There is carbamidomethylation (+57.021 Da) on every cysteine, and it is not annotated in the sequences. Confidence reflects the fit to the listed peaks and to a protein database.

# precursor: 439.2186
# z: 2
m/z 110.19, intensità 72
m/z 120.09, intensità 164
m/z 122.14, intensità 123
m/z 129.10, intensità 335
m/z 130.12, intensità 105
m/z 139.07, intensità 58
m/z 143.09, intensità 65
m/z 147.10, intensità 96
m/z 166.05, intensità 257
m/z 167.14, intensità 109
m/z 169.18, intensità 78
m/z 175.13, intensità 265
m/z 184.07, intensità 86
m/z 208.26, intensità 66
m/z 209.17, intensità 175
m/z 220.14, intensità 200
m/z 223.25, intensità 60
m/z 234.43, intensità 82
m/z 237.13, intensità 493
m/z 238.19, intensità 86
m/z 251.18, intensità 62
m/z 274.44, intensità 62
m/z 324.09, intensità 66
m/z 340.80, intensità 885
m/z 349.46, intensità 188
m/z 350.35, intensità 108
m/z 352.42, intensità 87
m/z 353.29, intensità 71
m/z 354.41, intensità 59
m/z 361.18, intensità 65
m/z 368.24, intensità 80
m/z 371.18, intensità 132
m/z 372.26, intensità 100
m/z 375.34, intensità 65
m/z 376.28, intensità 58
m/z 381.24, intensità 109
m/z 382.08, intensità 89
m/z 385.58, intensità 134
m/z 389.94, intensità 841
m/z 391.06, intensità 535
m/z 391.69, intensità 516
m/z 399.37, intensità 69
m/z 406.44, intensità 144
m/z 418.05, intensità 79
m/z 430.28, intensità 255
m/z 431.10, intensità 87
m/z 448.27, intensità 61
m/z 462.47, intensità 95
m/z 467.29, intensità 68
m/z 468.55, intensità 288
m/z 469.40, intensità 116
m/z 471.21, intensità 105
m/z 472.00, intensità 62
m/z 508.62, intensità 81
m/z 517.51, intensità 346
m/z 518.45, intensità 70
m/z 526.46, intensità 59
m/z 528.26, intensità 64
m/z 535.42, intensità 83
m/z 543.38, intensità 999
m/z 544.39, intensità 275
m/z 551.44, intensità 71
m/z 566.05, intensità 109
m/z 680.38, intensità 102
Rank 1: VHIS(+79.97)SVR (95%)
Modified residues: phosphorylation on S4 | Elemental formula: C34H61N12O13P | Monoisotopic mass: 876.4219 Da | Error: +0.9 ppm | From protein: Neurofilament light polypeptide (NEFL, P07196) | Residues: 24-30 | Species: Homo sapiens | Measured neutral mass: 876.423 Da
Peak annotations: y5-H3PO4 (543.38) | y6-H3PO4^2 (340.80) | b2 (237.13) | y5-H3PO4 M+1 (544.39) | y1 (175.13) | a2 (209.17) | y6-H3PO4 (680.38) | imm H (110.19) | y3 (361.18) | y4 (528.26)

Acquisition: Sample organism: Homo sapiens. Recorded for this sample: material: formalin-fixed paraffin-embedded brain tissue; clinical group: normal brain. Note that the instrument was Orbitrap Fusion Lumos. The fragment scans are low resolution (about ±0.5 m/z).